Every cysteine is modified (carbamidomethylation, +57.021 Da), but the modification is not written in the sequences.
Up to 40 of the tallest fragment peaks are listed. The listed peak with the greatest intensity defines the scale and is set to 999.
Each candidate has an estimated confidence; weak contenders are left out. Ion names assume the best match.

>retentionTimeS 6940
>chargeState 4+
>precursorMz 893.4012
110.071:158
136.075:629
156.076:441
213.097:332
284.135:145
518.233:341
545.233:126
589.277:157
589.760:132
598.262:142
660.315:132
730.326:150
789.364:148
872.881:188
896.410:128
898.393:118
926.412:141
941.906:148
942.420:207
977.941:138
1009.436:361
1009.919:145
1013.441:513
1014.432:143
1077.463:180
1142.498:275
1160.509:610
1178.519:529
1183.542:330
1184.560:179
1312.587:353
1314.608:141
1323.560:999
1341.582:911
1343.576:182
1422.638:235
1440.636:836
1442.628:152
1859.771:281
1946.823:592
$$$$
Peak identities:
y1 156.076
y2 213.097
y3 284.135
y5 518.233
y6 589.277
y7 660.315
y8 789.364
y9 926.412
y10 1013.441
y12 1183.542
y13 1312.587
y14++ 730.326
y17++ 872.881
y18 1859.771
y19 1946.823
y20++ 1009.436
b9 1077.463
b10 1178.519
b10++ 589.760
b11 1341.582
b12 1440.636
b17++ 942.420
b5-H2O 545.233
b10-H2O 1160.509
b11-H2O 1323.560
b12-H2O 1422.638
imm. H 110.071
imm. Y 136.075
ID: EGYNVVDHYTYVLASDGDLM(+15.99)EGISHEAASFAGH
Chance of being right: 99%
Chemical formula: C156H224N40O55S
Theoretical neutral mass: 3569.5681 Da
Mass error: +2.1 ppm
Explained intensity: 84%
Cleavages seen: 21 of 32
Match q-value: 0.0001
Observed mass: 3569.576 Da
Termini: one end was not made by the enzyme

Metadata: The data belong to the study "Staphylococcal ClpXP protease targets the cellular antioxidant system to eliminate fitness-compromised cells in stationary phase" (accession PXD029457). The biological material was derived from Staphylococcus aureus. Enzymatic digestion was performed using trypsin. The mass spectrometer used for acquisition was Orbitrap Fusion Lumos.